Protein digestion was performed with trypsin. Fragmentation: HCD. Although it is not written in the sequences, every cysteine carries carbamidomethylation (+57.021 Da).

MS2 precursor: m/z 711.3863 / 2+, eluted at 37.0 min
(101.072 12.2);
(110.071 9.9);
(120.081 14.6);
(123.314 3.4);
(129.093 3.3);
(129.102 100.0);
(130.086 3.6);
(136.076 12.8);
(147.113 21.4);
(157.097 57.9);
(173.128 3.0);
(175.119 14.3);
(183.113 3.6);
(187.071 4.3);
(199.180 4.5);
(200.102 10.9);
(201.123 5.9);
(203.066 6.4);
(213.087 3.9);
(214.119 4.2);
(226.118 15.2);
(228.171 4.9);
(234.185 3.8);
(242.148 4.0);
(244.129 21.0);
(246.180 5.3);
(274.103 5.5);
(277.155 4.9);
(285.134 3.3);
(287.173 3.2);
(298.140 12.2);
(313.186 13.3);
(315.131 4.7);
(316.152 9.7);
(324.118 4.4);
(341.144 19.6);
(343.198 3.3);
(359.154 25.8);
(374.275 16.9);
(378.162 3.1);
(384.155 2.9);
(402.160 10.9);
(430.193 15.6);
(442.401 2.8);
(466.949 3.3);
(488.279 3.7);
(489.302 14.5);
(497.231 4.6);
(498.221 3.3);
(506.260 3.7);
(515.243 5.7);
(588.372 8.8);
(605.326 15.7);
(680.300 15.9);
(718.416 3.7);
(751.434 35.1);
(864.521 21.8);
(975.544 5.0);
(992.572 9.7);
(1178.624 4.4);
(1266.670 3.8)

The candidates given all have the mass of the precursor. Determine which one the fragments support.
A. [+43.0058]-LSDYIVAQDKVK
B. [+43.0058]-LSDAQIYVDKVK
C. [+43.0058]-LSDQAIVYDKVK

Result: B, [+43.0058]-LSDAQIYVDKVK. Matched b and y ions per candidate: 8 for A, 12 for B and 10 for C.

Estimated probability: 99%
Peaks accounted for: 147.113 is y1+ | 246.180 is y2+ | 374.275 is y3+ | 489.302 is y4+ | 588.372 is y5+ | 751.434 is y6+ | 864.521 is y7+ | 992.572 is y8+ | 157.097 is b1+ | 244.129 is b2+ | 359.154 is b3+ | 430.193 is b4+ | 130.086 is y1-NH3+ | 228.171 is y2-H2O+ | 975.544 is y8-NH3+ | 488.279 is y8-NH3++ | 226.118 is b2-H2O+ | 341.144 is b3-H2O+ | 129.102 is a1+ | 187.071 is DA internal | 200.102 is AQ internal | 203.066 is SD internal | 242.148 is QI internal | 274.103 is SDA internal | 277.155 is IY internal | 313.186 is AQI internal | 315.131 is DAQ internal | 343.198 is VDK internal | 402.160 is SDAQ internal | 506.260 is YVDK internal | 101.072 is immonium Q | 136.076 is immonium Y